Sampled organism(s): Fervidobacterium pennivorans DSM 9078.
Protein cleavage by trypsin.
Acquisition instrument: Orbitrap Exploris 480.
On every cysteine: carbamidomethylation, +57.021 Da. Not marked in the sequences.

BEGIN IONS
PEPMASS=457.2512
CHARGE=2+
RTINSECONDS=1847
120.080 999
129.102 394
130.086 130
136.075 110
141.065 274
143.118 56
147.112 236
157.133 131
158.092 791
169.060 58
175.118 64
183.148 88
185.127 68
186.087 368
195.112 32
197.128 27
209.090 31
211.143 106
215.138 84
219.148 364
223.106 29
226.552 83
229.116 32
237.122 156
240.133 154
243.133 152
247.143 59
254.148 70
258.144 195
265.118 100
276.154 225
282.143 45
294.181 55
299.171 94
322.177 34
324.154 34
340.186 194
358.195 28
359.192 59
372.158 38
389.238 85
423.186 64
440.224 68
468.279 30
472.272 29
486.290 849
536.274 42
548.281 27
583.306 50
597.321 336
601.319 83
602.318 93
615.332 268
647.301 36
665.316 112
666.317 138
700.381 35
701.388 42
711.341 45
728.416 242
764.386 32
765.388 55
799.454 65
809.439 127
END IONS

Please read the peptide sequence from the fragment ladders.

The precursor at m/z 457.2512 with charge 2+ has a neutral mass of 912.488 Da.

y fragments, read from the C-terminus, starting with one water and one proton (19.018):
y1 147.112: +128.094 = K
y2 276.154: +129.042 = E
y3 389.238: +113.084 = L/I
y4 486.290: +97.052 = P
y5 615.332: +129.042 = E
y6 728.416: +113.084 = L/I
y7 799.454: +71.038 = A
End of the y ladder to MH+: 114.04 = N

The b series goes from the N-terminus, and its starting value is a proton (1.007):
b2 186.087: +185.080 = perhaps A + N, or G + Q (order unknown)
b3 299.171: +113.084 = L/I

The peptide comes out as NAIEPLEK, calculated mass 912.492 Da. The mass differences alone cannot distinguish L from I.

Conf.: 99%
Marked peaks: 147.11 (y1) | 276.15 (y2) | 389.24 (y3) | 486.29 (y4) | 615.33 (y5) | 728.42 (y6) | 799.45 (y7) | 186.09 (b2) | 299.17 (b3) | 129.10 (y1-H2O) | 130.09 (y1-NH3) | 258.14 (y2-H2O) | 468.28 (y4-H2O) | 597.32 (y5-H2O) | 169.06 (b2-NH3) | 282.14 (b3-NH3) | 158.09 (a2) | 157.13 (internal AI-CO) | 183.15 (internal PL-CO) | 185.13 (internal AI) | 211.14 (internal PL) | 215.14 (internal IE-CO) | 243.13 (internal IE) | 322.18 (internal IEP-H2O) | 340.19 (internal IEP)
Probably co-isolated: FVEIM[Oxidation]EK (2+, m/z 456.23): 247.14 (b2) | 423.19 (y3) | 536.27 (y4) | 665.32 (y5) | 764.39 (y6)